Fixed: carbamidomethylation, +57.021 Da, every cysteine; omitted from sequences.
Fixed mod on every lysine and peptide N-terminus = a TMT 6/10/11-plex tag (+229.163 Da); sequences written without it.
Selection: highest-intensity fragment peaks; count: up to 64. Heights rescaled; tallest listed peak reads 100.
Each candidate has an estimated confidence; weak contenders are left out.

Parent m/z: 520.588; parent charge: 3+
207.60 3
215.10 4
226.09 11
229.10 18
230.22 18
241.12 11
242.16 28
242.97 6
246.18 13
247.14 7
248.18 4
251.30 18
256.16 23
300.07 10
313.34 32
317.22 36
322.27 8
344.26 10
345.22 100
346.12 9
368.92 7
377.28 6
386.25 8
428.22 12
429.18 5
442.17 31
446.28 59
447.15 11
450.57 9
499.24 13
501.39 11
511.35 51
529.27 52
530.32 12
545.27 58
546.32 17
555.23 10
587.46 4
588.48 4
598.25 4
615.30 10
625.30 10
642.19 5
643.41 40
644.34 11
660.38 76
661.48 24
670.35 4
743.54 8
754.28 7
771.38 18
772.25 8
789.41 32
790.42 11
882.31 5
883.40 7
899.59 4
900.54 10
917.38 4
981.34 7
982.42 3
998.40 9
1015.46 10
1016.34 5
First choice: DPSNQEDVEAAR - 99%
Monoisotopic mass: 1558.7426 Da; Matched intensity: 73%; Bonds covered: 9 of 11; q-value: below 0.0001; Measured neutral mass: 1558.742 Da; Order taken from the database: P2-S3, A11-R12
Annotation: 229.10: y_2-NH3, 246.18: y_2, 317.22: y_3, 345.22: b_1, 386.25: y_7-H2O^2+ or b_5^2+, 428.22: y_4-H2O, 442.17: b_2 or b_6-H2O^2+, 446.28: y_4, 447.15: y_4 iso1, 499.24: b_7-H2O^2+, 501.39: a_3, 511.35: b_3-H2O, 529.27: b_3, 530.32: b_3 iso1, 545.27: y_5, 546.32: y_5 iso1, 625.30: b_4-H2O, 643.41: b_4, 644.34: b_4 iso1, 660.38: y_6, 661.48: y_6 iso1, 754.28: b_5-NH3, 771.38: b_5, 772.25: b_5 iso1, 789.41: y_7, 790.42: y_7 iso1, 883.40: b_6-NH3, 900.54: b_6, 917.38: y_8, 998.40: b_7-NH3, 1015.46: b_7, 1016.34: b_7 iso1

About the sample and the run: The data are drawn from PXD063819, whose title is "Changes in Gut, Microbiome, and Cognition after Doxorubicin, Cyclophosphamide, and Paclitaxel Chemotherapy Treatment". Derived from Mus musculus. Protein cleavage by trypsin. Instrument of acquisition: Orbitrap Eclipse. MS2 resolution: low (0.5 m/z tolerance).